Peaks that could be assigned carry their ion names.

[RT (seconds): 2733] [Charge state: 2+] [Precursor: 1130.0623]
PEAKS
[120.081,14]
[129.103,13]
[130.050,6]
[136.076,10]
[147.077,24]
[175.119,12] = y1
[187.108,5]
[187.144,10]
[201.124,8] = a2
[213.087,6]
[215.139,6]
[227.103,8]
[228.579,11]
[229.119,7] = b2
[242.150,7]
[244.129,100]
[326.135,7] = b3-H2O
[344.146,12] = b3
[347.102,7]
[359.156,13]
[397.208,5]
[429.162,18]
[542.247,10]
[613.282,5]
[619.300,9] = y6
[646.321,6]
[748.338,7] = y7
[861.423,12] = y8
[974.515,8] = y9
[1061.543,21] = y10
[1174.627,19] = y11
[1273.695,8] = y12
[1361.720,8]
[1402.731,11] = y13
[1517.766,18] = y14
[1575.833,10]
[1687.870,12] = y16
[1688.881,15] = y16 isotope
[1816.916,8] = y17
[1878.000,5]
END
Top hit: EVDVEGLDEVLSLLEMGNAAR
Reliability: 0.99
Elemental formula: C95H159N25O36S
Mass error: +0.0 ppm
Taxon: Homo sapiens
Neutral mass: 2258.110 Da
Order not fixed by the main ion series: E1-V2, G6-L7, M16-A20

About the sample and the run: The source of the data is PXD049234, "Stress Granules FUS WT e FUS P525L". The material is from Homo sapiens. Experimental condition: material: stress granule immunoprecipitate; genotype: FUS P525L; treatment: anti-GFP pull-down (GFP-G3BP1); stress: sodium arsenite 0.5 mM. Digestion: trypsin. Setup: Orbitrap Exploris 480, HCD.